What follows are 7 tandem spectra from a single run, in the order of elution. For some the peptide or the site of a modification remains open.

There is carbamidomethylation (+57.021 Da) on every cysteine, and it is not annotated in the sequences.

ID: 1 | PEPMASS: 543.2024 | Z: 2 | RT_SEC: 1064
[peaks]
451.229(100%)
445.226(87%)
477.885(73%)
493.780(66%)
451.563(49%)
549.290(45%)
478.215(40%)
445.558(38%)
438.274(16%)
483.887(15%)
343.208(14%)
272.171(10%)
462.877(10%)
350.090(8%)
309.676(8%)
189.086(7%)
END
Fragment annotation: 272.171: y2; 343.208: y3
Interpretation: (ac)-M(ox)S(ph)DAAEAPR
How sure: 0.90
Other candidates: nothing close
PTMs: acetylation on the N-terminus, oxidation on M1 and phosphorylation on S2
Theoretical neutral mass: 1084.3896 Da
Order taken from the database: M1-E6, P8-R9

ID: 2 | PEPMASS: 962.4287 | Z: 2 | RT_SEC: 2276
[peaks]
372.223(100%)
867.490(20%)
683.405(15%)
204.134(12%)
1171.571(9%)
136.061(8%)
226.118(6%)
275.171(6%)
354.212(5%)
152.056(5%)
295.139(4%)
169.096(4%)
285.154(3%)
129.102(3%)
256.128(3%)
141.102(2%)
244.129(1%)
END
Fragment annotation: 129.102: y1-H2O; 169.096: b2-H3PO4; 204.134: y2; 226.118: int(PQ); 256.128: b3-H3PO4; 275.171: y3; 354.212: y4-H2O; 372.223: y4; 683.405: y7; 867.490: y9; 1171.571: y12
Interpretation: VS(ph)SSSPQSGCPSPTIPAGK
How sure: 0.40
Other candidates: VSSSS(ph)PQSGCPSPTIPAGK (0.30); VSS(ph)SSPQSGCPSPTIPAGK (0.10); VSSS(ph)SPQSGCPSPTIPAGK (0.05)

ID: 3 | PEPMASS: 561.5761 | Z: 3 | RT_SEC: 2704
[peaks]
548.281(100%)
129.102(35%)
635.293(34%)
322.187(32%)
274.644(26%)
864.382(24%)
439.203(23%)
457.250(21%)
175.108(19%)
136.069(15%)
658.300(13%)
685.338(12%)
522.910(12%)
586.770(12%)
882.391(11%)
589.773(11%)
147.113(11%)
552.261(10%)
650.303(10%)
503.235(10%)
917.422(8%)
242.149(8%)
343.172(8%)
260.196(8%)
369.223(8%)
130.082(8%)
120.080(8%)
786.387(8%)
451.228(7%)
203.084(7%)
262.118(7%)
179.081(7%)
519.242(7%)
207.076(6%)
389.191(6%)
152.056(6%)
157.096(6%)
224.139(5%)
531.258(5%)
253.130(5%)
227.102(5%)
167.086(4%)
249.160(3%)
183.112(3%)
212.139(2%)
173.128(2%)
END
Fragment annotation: 120.080: Imm-F; 227.102: int(PE); 262.118: int(NF); 274.644: y4^2; 322.187: y2; 343.172: y5^2; 439.203: y10^3; 451.228: y3; 531.258: y4-NH3; 548.281: y4; 589.773: y9^2; 658.300: y10^2; 685.338: y5; 786.387: y6; 917.422: y7
Interpretation: S(ph)SIHNFMTHPEFR
How sure: 0.55
Other candidates: SS(ph)IHNFMTHPEFR (0.45)

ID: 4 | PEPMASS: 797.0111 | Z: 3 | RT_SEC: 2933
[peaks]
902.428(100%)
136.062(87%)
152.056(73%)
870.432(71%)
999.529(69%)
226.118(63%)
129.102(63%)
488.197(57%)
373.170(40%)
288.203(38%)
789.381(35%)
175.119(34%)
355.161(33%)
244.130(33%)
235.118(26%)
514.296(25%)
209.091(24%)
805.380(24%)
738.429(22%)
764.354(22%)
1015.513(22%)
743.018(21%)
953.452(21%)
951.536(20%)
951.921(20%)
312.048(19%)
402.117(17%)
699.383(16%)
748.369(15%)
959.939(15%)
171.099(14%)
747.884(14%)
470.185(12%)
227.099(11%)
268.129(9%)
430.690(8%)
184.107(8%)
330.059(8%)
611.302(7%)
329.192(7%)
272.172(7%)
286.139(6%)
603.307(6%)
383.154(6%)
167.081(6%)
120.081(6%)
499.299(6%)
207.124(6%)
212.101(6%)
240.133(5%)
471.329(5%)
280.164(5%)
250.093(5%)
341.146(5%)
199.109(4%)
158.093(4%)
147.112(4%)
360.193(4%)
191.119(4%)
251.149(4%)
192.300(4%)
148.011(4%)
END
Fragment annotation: 158.093: y1-NH3; 175.119: y1; 207.124: int(PH-CO); 226.118: b2-H2O; 227.099: b2-NH3; 235.118: int(PH); 244.130: b2; 288.203: y2; 341.146: int(DPQ); 355.161: b3-H2O; 373.170: b3; 402.117: int(PHS(ph)); 470.185: b4-H2O; 488.197: b4; 514.296: y4; 611.302: y11-H3PO4^2; 748.369: y6; 764.354: parent-H3PO4^3; 805.380: y7; 902.428: y16-H3PO4^2; 959.939: y17-H3PO4^2; 1015.513: y9
Interpretation: DKEDPQEMPHS(ph)PLGSM(ox)PEIR
How sure: 0.50
Other candidates: DKEDPQEM(ox)PHS(ph)PLGSMPEIR (0.45)

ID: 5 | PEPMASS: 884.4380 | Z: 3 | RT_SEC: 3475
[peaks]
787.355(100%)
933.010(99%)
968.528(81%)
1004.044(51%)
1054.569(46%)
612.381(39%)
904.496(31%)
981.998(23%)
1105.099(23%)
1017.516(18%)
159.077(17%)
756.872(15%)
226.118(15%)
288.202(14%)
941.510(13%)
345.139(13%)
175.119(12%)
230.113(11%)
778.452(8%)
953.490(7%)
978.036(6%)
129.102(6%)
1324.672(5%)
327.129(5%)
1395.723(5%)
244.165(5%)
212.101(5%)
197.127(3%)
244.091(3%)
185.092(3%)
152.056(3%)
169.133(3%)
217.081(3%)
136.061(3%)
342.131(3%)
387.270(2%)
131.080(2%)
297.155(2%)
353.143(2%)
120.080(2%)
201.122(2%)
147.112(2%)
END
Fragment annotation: 120.080: Imm-F; 131.080: a2; 159.077: b2; 175.119: y1; 212.101: b3-H2O; 217.081: int(DT); 226.118: int(AGP); 230.113: b3; 244.091: int(GAD); 288.202: y2; 297.155: int(AAGP); 327.129: b4-H2O; 345.139: b4; 387.270: y3; 612.381: y6; 778.452: y8-H3PO4; 904.496: y16-H3PO4^2; 933.010: y17-H3PO4^2; 941.510: y9-H3PO4; 953.490: y16^2; 968.528: y18-H3PO4^2; 981.998: y17^2; 1004.044: y19-H3PO4^2; 1017.516: y18^2; 1054.569: y20-H3PO4^2; 1105.099: y21-H3PO4^2
Interpretation: TGADTTAAGPLFQQRPYPS(ph)PGAVLR
How sure: 0.99
Other candidates: nothing close
PTMs: phosphorylation on S19
Theoretical neutral mass: 2650.2905 Da
Order taken from the database: T1-G2, T5-A7, P10-S19, P20-A22

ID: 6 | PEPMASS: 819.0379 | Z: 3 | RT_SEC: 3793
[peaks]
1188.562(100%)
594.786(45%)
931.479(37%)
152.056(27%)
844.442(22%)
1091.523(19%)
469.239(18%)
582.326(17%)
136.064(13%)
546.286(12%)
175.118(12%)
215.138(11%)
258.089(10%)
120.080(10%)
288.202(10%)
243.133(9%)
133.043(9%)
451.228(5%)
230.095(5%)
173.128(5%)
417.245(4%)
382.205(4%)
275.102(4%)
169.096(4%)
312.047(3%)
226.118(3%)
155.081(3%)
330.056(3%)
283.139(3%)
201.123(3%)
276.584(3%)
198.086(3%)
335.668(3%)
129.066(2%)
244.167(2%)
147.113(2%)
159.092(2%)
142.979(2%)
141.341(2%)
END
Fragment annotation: 129.066: int(AG); 133.043: Imm-C(cam); 173.128: a2; 175.118: y1; 201.123: b2; 215.138: int(IE-CO); 230.095: int(PC-CO); 243.133: int(IE); 258.089: int(PC); 288.202: y2; 417.245: y3; 469.239: b6-H3PO4; 546.286: y4; 582.326: b7-H3PO4; 594.786: y11^2; 844.442: y8; 931.479: y9; 1188.562: y11
Interpretation: SLS(ph)AGAIENACLPCSGGALEELR
How sure: 0.90
Other candidates: S(ph)LSAGAIENACLPCSGGALEELR (0.10)
PTMs: phosphorylation on S3
Theoretical neutral mass: 2454.0920 Da
Order taken from the database: S1-L2, S3-L12, P13-C14, G16-L19

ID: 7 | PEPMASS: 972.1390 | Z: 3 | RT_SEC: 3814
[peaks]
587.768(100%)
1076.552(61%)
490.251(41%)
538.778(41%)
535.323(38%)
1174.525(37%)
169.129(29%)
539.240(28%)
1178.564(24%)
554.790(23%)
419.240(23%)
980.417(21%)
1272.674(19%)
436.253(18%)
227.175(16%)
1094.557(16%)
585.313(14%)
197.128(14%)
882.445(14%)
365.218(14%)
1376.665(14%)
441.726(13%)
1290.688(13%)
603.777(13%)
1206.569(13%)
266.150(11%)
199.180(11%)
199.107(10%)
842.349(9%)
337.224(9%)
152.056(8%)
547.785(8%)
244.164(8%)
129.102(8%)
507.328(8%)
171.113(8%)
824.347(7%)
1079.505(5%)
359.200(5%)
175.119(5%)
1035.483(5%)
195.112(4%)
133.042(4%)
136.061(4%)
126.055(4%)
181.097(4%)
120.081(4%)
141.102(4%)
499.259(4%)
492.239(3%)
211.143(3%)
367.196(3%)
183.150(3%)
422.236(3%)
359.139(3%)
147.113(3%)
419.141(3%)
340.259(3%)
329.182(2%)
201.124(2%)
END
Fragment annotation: 120.081: Imm-F; 133.042: Imm-C(cam); 171.113: int(PT-CO); 175.119: y1; 181.097: int(PT-H2O); 183.150: int(PL-CO); 195.112: int(PP); 197.128: b2; 199.107: int(PT); 211.143: int(PL); 266.150: int(PAP); 359.139: int(PTC); 365.218: int(PAPV); 367.196: int(PTPA); 419.240: y3; 436.253: int(PPLQ); 441.726: y8-H3PO4^2; 490.251: y9-H3PO4^2; 507.328: a5; 535.323: b5; 538.778: y10-H3PO4^2; 539.240: y9^2; 585.313: y5-H3PO4; 587.768: y10^2; 882.445: y8-H3PO4; 980.417: y8; 1076.552: y10-H3PO4; 1174.525: y10; 1178.564: b11; 1272.674: y12-H3PO4; 1376.665: b13
Interpretation: VPPLQPMGPTCPTPAPVPPPEAPS(ph)PFR
How sure: 0.90
Other candidates: nothing close
PTMs: phosphorylation on S24
Theoretical neutral mass: 2913.3959 Da
Order taken from the database: V1-P2, P3-Q5, P6-C11, P12-T13, P14-V17, P20-S24, P25-F26

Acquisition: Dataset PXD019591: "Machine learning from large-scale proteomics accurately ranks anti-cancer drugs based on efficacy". The sample analysed here came from Homo sapiens. Urea lysis, trypsin digestion, Oasis HLB desalting, TiO2 phosphopeptide enrichment; LC-MS/MS on Dionex UltiMate 3000 with Q Exactive Plus, 60 min gradient, data-dependent HCD acquisition. Sample conditions: material: cancer cell line. The peptides result from digestion with trypsin. Recorded on Q Exactive Plus.